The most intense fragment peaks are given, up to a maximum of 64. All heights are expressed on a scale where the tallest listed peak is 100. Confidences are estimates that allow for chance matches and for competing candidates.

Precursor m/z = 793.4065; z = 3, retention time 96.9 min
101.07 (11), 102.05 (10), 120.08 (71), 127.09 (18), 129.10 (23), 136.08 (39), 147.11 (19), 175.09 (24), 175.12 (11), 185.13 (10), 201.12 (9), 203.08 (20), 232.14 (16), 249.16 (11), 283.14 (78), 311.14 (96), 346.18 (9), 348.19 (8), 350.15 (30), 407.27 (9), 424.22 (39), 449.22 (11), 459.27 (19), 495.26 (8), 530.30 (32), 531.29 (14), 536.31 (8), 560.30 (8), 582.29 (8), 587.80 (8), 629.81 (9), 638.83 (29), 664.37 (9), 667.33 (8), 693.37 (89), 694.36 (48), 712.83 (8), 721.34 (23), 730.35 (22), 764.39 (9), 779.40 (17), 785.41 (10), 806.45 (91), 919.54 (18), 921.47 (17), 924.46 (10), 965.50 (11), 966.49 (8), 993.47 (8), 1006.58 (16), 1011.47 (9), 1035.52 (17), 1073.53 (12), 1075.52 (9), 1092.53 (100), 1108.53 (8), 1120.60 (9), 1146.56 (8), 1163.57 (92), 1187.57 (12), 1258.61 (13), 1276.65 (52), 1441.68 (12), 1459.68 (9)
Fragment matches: 120.08: F immonium, 136.08: Y immonium, 175.09: a(2), 175.12: y(1), 185.13: int. AL, 201.12: int. SI, 203.08: b(2), 232.14: y(2), 346.18: y(3), 348.19: int. IYA, 350.15: b(3), 449.22: b(4), 459.27: y(4), 530.30: y(5), 629.81: b(11) 2+, 693.37: y(6), 721.34: b(13)-H2O 2+, 730.35: b(13) 2+, 806.45: y(7), 919.54: y(8), 965.50: y(17) 2+, 1006.58: y(9), 1073.53: b(9), 1120.60: y(10), 1187.57: b(10), 1258.61: b(11), 1441.68: b(13)-H2O, 1459.68: b(13)
Putative peptide: AMFVPHYNLNANSIIYALNGR
Probability: 0.99
Mods: none; Chemical formula: C108H164N30O29S; Theoretical neutral mass: 2377.2001 Da; Mass error: -1.0 ppm; Intensity explained: 44%; Cleavages seen: 15 of 20; Neutral mass: 2377.198 Da

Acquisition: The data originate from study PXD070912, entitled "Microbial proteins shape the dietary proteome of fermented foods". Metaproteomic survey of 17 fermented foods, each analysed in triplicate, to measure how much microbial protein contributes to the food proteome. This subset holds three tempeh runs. Recorded for this sample: material: tempeh; extract: SDS lysate, S-Trap tryptic peptides. Enzyme: trypsin. Fragmentation: HCD; instrument: Orbitrap Exploris 480.